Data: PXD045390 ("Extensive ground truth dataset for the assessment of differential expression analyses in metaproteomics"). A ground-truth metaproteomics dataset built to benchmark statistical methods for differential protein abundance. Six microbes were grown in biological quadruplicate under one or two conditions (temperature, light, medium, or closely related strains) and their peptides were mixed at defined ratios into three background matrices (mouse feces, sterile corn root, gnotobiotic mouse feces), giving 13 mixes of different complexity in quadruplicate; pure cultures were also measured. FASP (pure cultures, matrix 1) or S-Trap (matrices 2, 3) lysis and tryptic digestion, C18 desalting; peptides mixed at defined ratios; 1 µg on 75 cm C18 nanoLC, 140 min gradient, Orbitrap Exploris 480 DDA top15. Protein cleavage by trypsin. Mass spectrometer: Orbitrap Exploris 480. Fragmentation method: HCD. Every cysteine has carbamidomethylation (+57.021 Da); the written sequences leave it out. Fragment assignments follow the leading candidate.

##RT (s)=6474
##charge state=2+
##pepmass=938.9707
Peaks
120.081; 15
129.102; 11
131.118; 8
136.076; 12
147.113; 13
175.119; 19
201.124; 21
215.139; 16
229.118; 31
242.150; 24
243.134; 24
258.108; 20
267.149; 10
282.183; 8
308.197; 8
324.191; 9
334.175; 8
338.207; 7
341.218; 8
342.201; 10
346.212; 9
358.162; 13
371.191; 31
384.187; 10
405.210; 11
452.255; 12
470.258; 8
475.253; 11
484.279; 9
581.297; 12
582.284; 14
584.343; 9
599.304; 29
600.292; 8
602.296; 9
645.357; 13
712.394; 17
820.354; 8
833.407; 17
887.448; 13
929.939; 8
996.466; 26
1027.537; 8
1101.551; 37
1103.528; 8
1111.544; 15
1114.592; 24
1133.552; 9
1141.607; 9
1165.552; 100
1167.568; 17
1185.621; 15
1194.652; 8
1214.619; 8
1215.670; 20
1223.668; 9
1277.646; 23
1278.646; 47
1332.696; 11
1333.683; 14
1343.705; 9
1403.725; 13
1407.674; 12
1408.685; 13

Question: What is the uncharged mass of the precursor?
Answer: That works out to 1875.927 Da: (m/z − 1.00728) × 2.

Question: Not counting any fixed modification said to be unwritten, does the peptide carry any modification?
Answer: Yes, report oxidation on M8.

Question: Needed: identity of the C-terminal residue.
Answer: K, lysine.

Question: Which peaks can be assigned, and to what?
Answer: 147.113 y1, 346.212 y3, 475.253 y4, 645.357 y6, 1165.552 y10, 1278.646 y11, 1407.674 y12, 229.118 b2, 342.201 b3, 470.258 b4, 599.304 b5, 712.394 b6, 129.102 y1-H2O, 1101.551 y10-CH4SO, 324.191 b3-H2O, 452.255 b4-H2O, 581.297 b5-H2O, 582.284 b5-NH3, 201.124 a2, 341.218 int. VLQ, 371.191 int. LQE, 484.279 int. LQEL, 120.081 immonium F, 1408.685 y12 iso1

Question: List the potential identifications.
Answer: EVLQELPM(ox)EFAVEAQK (near certain)

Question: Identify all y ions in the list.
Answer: y1, y3, y4, y6, y10, y11 and y12.

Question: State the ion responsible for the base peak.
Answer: The peak at m/z 1165.552 is the ion y10, which here means the last 10 residues (PMEFAVEAQK), charge 1+.

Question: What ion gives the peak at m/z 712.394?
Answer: The identity of the m/z 712.394 peak is b6: the first 6 residues (EVLQEL), charge 1+.

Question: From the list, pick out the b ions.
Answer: b2, b3, b4, b5 and b6.